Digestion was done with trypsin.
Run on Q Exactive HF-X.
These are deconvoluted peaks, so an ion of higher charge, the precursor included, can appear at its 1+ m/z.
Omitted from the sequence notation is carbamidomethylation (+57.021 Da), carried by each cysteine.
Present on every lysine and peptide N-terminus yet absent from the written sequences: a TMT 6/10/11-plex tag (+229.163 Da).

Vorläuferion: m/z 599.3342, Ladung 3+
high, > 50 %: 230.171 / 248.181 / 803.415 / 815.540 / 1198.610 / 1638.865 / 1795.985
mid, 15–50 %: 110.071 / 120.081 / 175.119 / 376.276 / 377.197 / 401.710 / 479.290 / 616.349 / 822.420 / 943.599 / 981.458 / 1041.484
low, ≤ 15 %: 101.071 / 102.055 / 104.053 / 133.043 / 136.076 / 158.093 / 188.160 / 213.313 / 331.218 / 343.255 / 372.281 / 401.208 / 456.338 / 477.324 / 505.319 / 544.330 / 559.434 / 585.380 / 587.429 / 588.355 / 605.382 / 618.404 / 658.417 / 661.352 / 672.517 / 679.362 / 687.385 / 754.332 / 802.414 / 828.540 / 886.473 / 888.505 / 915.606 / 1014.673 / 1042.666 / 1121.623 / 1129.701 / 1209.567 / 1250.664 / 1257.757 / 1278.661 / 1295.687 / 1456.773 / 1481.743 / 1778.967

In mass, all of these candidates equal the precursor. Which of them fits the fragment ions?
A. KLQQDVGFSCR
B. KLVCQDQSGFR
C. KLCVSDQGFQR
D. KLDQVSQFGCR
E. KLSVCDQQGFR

D, sequence KLDQVSQFGCR. Matching the b and y ions to the spectrum gives 3 for A, 4 for B, 3 for C, 10 for D and 3 for E.

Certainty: high
Annotation: 101.07 (imm(Q)) | 120.08 (imm(F)) | 133.04 (imm(C(cam))) | 158.09 (y1-NH3) | 175.12 (y1) | 230.17 (whole tag) | 559.43 (a1) | 587.43 (b1) | 672.52 (a2) | 754.33 (y6) | 815.54 (b3) | 915.61 (a4) | 943.60 (b4) | 981.46 (y8) | 1014.67 (a5) | 1042.67 (b5) | 1129.70 (b6) | 1209.57 (y10) | 1257.76 (b7) | 1795.99 (parent)